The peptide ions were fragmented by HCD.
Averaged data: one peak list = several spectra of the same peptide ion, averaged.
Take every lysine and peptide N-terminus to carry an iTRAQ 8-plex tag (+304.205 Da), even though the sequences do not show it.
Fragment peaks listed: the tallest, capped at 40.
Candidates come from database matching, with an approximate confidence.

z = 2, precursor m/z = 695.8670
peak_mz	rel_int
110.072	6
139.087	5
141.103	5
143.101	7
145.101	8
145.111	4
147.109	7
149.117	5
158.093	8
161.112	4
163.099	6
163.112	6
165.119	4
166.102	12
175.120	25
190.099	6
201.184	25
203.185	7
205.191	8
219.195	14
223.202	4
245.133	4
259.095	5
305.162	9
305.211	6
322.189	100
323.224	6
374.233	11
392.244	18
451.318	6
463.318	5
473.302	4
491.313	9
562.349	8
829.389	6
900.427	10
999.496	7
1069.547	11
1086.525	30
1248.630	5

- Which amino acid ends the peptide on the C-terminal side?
  That is arginine (R).

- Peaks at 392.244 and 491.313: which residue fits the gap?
  Measured gap 99.069 versus residue mass 99.068: a match to valine (V).

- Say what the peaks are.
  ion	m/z
y1 +R	175.12
y2 +F	322.19
y7	829.39
y8 +A	900.43
y9 +V	999.50
b1 +S	392.24
b2 +V	491.31
b3 +A	562.35
b8	1069.55
y1-NH3	158.09
y2-NH3	305.16
b2-H2O	473.30
a2	463.32
cleaved tag	305.21

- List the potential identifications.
    SVAGTSFDFR - 0.99

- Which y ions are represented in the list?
  y1, y2, y7, y8 and y9.

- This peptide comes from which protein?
  Aldose 1-epimerase (galM, P0A9C3), residues 214 to 223.

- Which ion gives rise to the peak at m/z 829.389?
  You are looking at y7 at m/z 829.389, which corresponds to the last 7 residues (GTSFDFR), charge 1+.